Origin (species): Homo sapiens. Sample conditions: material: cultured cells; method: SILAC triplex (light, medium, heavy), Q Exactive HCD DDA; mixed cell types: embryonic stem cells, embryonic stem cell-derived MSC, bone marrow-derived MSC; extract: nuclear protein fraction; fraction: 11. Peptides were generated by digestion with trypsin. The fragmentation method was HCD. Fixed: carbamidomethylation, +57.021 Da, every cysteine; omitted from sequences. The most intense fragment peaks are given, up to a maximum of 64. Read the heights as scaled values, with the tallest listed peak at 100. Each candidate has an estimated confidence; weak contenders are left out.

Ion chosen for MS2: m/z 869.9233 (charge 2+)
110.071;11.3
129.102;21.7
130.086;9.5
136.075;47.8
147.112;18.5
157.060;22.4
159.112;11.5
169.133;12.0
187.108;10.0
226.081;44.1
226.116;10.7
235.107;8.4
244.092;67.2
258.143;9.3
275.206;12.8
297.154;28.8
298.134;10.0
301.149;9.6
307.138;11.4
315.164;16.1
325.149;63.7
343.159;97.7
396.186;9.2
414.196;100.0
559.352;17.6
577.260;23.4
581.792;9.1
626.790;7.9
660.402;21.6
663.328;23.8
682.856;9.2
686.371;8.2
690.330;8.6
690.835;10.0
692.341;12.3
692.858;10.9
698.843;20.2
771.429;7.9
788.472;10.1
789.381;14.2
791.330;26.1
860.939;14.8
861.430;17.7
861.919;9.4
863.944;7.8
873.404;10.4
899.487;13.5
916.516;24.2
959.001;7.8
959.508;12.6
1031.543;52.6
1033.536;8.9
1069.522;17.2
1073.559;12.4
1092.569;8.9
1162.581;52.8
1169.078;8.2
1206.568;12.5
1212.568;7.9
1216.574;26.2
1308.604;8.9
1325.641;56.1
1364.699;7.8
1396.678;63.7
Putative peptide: (ac)-NSVAYMDQQTGNLKK
Certainty: almost certain
Also possible: none
Chemical formula: C73H119N21O26S | Calculated monoisotopic mass: 1737.8356 Da | Neutral mass: 1737.832 Da
Annotated peaks: 147.11 is y1 +K, 275.21 is y2 +K, 559.35 is y5 +GNL, 660.40 is y6 +T, 916.52 is y8 +QQ, 1031.54 is y9 +D, 1162.58 is y10 +M, 581.79 is y10^2+, 1325.64 is y11 +Y, 663.33 is y11^2+, 1396.68 is y12 +A, 698.84 is y12^2+, 157.06 is b1 +(ac)-N, 244.09 is b2 +S, 343.16 is b3 +V, 414.20 is b4 +A, 577.26 is b5 +Y, 129.10 is y1-H2O, 130.09 is y1-NH3, 771.43 is y7-NH3, 899.49 is y8-NH3, 690.33 is y12-NH3^2+, 226.08 is b2-H2O, 325.15 is b3-H2O, 396.19 is b4-H2O, 315.16 is a3, 159.11 is internal SV-CO, 187.11 is internal SV, 235.11 is internal AY, 258.14 is internal SVA, 136.08 is imm. Y, 690.84 is y12-NH3^2+ 13C